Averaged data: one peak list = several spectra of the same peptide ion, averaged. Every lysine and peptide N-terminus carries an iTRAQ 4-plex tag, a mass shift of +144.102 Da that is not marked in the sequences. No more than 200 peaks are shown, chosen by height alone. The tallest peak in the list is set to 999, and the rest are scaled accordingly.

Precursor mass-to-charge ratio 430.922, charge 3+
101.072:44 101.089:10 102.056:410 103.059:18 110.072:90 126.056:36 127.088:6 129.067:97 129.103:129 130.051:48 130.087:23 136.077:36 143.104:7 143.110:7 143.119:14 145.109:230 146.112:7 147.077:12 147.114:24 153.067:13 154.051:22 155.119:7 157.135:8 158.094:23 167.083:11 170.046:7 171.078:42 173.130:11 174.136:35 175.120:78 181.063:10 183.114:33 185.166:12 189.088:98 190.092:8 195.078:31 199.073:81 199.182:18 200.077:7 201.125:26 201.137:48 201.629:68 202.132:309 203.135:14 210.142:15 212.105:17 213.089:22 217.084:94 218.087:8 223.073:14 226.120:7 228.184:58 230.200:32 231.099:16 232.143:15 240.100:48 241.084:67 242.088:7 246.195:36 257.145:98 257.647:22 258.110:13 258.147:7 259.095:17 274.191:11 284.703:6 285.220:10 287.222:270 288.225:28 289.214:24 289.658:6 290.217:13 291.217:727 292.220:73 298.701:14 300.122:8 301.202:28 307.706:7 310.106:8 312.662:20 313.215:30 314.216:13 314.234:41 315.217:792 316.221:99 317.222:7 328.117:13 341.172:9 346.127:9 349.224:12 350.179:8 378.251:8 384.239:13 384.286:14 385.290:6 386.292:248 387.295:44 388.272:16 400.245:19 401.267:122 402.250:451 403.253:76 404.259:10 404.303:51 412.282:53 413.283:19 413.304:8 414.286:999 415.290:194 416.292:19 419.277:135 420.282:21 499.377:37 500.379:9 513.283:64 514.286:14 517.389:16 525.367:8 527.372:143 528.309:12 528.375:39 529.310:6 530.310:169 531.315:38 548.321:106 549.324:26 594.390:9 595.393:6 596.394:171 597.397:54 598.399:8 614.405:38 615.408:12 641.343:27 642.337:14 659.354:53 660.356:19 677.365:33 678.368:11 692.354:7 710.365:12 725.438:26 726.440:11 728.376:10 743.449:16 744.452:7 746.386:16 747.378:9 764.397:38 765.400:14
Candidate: GIVISEEQK - firm, 99%
Elemental formula: C51[13C]6H99N13[15N]2O18
Residues the ladder does not order: none
Marked peaks: 291.217 (y1), 419.277 (y2), 210.142 (y2++), 548.321 (y3), 677.365 (y4), 764.397 (y5), 202.132 (b1), 315.217 (b2), 414.286 (b3), 527.372 (b4), 614.405 (b5), 743.449 (b6), 274.191 (y1-NH3), 401.267 (y2-H2O), 402.250 (y2-NH3), 201.629 (y2-NH3++), 530.310 (y3-H2O), 659.354 (y4-H2O), 746.386 (y5-H2O), 596.394 (b5-H2O), 725.438 (b6-H2O), 174.136 (a1), 287.222 (a2), 386.292 (a3), 499.377 (a4), 173.130 (internal IS-CO), 183.114 (internal IS-H2O), 189.088 (internal SE-CO), 199.073 (internal SE-H2O), 201.125 (internal IS), 217.084 (internal SE), 231.099 (internal EE-CO), 240.100 (internal EQ-H2O), 241.084 (internal EE-H2O), 258.110 (internal EQ), 259.095 (internal EE), 328.117 (internal SEE-H2O), 346.127 (internal SEE), 413.283 (internal IVIS), 101.072 (immonium Q), 102.056 (immonium E), 145.109 (tag ion), 103.059 (immonium E isotope), 146.112 (tag ion isotope), 190.092 (internal SE-CO isotope), 200.077 (internal SE-H2O isotope), 203.135 (b1 isotope), 218.087 (internal SE isotope), 242.088 (internal EE-H2O isotope), 288.225 (a2 isotope), 292.220 (y1 isotope), 316.221 (b2 isotope), 317.222 (b2 2nd isotope), 387.295 (a3 isotope), 403.253 (y2-NH3 isotope), 404.259 (y2-NH3 2nd isotope), 415.290 (b3 isotope), 416.292 (b3 2nd isotope), 420.282 (y2 isotope), 500.379 (a4 isotope), 528.375 (b4 isotope), 531.315 (y3-H2O isotope), 549.324 (y3 isotope), 597.397 (b5-H2O isotope), 598.399 (b5-H2O 2nd isotope), 615.408 (b5 isotope), 660.356 (y4-H2O isotope), 678.368 (y4 isotope), 726.440 (b6-H2O isotope), 744.452 (b6 isotope), 747.378 (y5-H2O isotope), 765.400 (y5 isotope)

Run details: The sample comes from Plasmodium falciparum. Dissociation method: HCD.